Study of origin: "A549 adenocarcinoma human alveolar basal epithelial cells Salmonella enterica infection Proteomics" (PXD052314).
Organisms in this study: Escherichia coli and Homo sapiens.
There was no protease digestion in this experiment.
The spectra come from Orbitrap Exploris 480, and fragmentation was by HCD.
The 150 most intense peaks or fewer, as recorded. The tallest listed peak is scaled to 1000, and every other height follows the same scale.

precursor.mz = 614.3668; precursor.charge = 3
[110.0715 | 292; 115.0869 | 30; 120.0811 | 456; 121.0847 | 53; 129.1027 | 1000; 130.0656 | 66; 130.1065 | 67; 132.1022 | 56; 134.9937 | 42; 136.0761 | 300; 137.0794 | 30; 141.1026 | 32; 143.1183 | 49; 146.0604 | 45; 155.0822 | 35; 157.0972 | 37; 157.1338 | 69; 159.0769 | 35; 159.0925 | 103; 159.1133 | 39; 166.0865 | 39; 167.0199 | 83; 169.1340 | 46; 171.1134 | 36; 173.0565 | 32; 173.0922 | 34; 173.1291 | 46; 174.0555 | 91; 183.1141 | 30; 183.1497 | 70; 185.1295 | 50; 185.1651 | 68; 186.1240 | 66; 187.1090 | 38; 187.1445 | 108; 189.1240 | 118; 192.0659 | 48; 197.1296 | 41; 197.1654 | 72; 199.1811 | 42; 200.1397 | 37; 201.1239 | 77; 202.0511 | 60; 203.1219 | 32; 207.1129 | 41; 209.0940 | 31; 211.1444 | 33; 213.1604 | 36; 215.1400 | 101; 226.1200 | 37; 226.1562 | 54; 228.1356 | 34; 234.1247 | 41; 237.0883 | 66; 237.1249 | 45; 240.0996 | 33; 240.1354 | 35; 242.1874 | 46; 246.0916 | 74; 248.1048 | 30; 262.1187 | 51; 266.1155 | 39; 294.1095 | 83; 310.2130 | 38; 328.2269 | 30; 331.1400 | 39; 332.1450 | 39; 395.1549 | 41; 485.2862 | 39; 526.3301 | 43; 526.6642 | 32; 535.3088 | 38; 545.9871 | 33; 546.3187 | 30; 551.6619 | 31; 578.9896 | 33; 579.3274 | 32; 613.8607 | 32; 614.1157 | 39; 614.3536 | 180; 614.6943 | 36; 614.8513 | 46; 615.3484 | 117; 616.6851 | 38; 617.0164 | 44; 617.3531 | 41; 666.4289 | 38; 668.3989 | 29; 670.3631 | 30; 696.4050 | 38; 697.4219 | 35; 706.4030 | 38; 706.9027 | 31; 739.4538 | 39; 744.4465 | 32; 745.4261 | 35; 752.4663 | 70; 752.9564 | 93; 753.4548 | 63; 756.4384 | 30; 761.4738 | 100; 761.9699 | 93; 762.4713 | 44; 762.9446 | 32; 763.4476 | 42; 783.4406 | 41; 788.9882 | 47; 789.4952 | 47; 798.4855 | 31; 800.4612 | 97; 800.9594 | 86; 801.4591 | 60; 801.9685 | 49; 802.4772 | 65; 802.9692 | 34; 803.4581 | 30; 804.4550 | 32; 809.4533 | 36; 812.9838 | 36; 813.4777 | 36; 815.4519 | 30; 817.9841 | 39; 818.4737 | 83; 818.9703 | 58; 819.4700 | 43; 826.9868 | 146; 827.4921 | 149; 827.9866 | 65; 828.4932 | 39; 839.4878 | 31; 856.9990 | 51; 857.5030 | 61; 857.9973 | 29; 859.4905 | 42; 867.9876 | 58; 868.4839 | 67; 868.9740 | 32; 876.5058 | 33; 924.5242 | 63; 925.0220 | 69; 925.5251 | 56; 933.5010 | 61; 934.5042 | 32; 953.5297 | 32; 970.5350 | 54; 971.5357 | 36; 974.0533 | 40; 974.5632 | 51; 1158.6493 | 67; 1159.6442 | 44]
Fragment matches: imm(W) = 159.0925; y2-18 = 171.1134; y2 = 189.1240; b2 = 242.1874; b6-17 = 666.4289; b13-18^2 = 752.4663; b13-17^2 = 752.9564; b13-17^2+i = 753.4548; b13^2 = 761.4738; b13^2+i = 761.9699; b13^2+2i = 762.4713; y14^2 = 800.4612; y14^2+i = 800.9594; y14^2+2i = 801.4591; b14-18^2 = 817.9841; b14-17^2 = 818.4737; b14-17^2+i = 818.9703; b14-17^2+2i = 819.4700; b14^2 = 826.9868; b14^2+i = 827.4921; b14^2+2i = 827.9866; b14^2+3i = 828.4932; y15^2 = 856.9990; y15^2+i = 857.5030; y15^2+2i = 857.9973; y8 = 933.5010; y8+i = 934.5042; y10 = 1158.6493; y10+i = 1159.6442
Best match: KLTLLNPKGRIWTMVA (probable)
Mods: none; Calculated mass: 1840.0757 Da; Matched intensity: 21%; Backbone bonds with an ion: 6 of 15; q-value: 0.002; Source protein: ATP-citrate synthase (ACLY, P53396); Residues: 265-280; Organism: Homo sapiens; Observed mass: 1840.079 Da; Order taken from the database: T3-N6, P7-K8, G9-T13, V15-A16